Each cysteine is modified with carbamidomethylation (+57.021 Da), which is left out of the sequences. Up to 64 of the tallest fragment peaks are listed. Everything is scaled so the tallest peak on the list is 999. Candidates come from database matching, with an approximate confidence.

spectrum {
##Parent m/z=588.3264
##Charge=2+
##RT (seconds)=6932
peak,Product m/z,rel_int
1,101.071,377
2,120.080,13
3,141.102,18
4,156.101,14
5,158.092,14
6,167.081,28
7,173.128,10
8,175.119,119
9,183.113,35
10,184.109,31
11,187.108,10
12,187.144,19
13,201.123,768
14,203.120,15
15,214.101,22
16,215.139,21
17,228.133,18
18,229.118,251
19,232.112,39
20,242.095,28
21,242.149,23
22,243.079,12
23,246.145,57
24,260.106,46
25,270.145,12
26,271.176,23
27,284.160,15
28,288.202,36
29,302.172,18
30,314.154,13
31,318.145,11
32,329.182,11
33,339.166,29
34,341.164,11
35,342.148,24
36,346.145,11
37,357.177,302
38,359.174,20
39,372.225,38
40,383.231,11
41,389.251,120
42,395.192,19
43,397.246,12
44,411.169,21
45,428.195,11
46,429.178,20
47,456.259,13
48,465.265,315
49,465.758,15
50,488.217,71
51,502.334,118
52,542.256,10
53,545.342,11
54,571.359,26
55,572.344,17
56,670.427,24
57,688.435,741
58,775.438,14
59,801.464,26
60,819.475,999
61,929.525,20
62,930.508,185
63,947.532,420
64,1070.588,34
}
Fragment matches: 175.119 = y1 | 288.202 = y2 | 389.251 = y3 | 502.334 = y4 | 688.435 = y6 | 819.475 = y7 | 947.532 = y8 | 229.118 = b2 | 357.177 = b3 | 488.217 = b4 | 158.092 = y1-NH3 | 271.176 = y2-NH3 | 372.225 = y3-NH3 | 571.359 = y5-H2O | 572.344 = y5-NH3 | 670.427 = y6-H2O | 801.464 = y7-H2O | 929.525 = y8-H2O | 930.508 = y8-NH3 | 465.265 = y8-H2O++ | 465.758 = y8-NH3++ | 339.166 = b3-H2O | 201.123 = a2 | 329.182 = a3 | 187.108 = internal VS | 187.144 = internal LT-CO | 215.139 = internal LT | 232.112 = internal QM-CO | 242.149 = internal LQ | 260.106 = internal QM | 284.160 = internal SLT-H2O | 302.172 = internal SLT | 318.145 = internal MVS | 359.174 = internal QMV | 101.071 = immonium Q
Candidate: DLQMVSLTLR, confident, 99%
Modifications: none
Calculated mass: 1174.6380 Da
Error: +0.2 ppm
Share of listed intensity explained: 91%
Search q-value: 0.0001
Source protein: Prohibitin-1 (PHB1, P40961)
Protein positions: 86-95
Species: Saccharomyces cerevisiae
Neutral mass: 1174.638 Da
Stretches of unproven order: D1-L2, V5-S6

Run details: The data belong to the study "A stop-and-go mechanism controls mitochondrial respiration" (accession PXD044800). The sample comes from Saccharomyces cerevisiae. Experimental condition: material: mitochondria. Protein digestion was performed with trypsin. Tandem mass spectra were obtained on Orbitrap Exploris 480.